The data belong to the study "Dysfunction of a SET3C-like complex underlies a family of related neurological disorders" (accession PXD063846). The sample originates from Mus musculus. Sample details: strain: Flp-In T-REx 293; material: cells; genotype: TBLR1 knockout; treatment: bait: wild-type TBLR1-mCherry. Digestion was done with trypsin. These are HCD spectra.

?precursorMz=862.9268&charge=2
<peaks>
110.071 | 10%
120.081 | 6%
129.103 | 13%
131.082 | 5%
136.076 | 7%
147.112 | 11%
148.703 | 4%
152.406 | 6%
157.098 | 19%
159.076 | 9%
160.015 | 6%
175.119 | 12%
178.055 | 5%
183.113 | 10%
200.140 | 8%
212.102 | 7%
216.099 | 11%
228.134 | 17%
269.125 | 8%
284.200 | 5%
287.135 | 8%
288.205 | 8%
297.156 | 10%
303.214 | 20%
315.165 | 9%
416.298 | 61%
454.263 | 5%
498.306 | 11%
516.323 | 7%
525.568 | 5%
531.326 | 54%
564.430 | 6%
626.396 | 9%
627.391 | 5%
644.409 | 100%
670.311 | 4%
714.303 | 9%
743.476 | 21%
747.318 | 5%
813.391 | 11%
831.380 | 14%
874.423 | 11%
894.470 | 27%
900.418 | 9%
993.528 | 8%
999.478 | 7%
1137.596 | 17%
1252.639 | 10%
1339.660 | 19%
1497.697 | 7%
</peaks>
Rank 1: VGASASDGSVC(triox)VLDLRK
Match probability: 90%
Modified residues: trioxidation on C11
Elemental formula: C69H121N21O28S
Matched intensity: 77%
Backbone bonds with an ion: 15 of 16
Measured neutral mass: 1723.839 Da
Fragment matches: 129.103 a(2), 131.082 int. AS-28, 147.112 y(1), 157.098 b(2), 159.076 int. AS, 200.140 a(3), 216.099 int. GAS, 228.134 b(3), 287.135 int. GASA, 297.156 b(4)-18, 303.214 y(2), 315.165 b(4), 416.298 y(3), 498.306 int. LDLR, 531.326 y(4), 626.396 y(5)-18, 627.391 y(5)-17, 644.409 y(5), 714.303 b(9)-18, 743.476 y(6), 813.391 y(16)^2+, 831.380 b(10), 894.470 y(7), 993.528 y(8), 1137.596 y(10), 1252.639 y(11), 1339.660 y(12), 1497.697 y(14)